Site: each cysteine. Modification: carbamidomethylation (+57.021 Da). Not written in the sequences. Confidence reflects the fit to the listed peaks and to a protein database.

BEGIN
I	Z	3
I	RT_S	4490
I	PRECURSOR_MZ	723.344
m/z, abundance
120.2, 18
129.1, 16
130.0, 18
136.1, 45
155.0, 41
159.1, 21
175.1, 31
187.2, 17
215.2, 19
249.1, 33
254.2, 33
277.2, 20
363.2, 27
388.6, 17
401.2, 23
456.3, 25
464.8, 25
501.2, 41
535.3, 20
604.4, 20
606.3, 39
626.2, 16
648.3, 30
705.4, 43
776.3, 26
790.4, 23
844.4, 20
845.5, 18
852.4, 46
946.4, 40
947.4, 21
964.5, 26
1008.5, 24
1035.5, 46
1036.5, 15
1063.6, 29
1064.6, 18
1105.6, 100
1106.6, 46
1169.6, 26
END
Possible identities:
#1 RDDNFQTSVPGVFVAGDMGR 99%
Formula: C92H142N28O31S
Theoretical neutral mass: 2167.0117 Da
Backbone bonds with an ion: 12 of 19
Protein's organism: Mycolicibacterium smegmatis
Precursor neutral mass: 2167.010 Da
Order not shown by the fragments: R1-N4, T7-S8, G11-V12, G16-D17, M18-G19
Fragment assignments:
immonium F: 120.2
a1+: 129.1
y1+: 175.1
y2-NH3+: 215.2
b2-H2O+: 254.2
y3+: 363.2
b6++: 388.6
b4+: 501.2
y5+: 535.3
y6+: 606.3
b5+: 648.3
y7+: 705.4
b6+: 776.3
y8+: 852.4
b8-H2O+: 946.4
b8+: 964.5
y10+: 1008.5
a9+: 1035.5
b9+: 1063.6
b9+ M+1: 1064.6
y11+: 1105.6
y11+ M+1: 1106.6

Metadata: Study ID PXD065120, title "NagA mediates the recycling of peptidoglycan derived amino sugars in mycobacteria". Organism of origin: Mycolicibacterium smegmatis. Sample details: material: whole cells; medium: Middlebrook 7H9; time: mid-exponential phase (OD600 0.8); genotype: nagA deletion mutant. The peptides come from proteins digested with trypsin. The measurements were made on Orbitrap Fusion. Fragment m/z values are accurate only to about 0.5.